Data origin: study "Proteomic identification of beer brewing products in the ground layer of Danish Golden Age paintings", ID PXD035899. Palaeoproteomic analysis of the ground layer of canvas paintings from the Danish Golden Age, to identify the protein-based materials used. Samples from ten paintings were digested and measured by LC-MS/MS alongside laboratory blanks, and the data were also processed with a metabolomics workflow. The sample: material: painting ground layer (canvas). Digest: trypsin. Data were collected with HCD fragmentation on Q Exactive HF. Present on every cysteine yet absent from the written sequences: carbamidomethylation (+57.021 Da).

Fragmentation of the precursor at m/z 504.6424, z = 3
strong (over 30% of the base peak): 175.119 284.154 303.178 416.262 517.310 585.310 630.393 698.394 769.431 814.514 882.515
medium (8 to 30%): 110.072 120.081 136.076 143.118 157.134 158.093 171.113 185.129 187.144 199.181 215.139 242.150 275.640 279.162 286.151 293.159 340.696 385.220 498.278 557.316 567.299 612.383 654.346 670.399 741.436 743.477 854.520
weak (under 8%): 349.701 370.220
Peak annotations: no ion series assigned
Candidate sequences: unassigned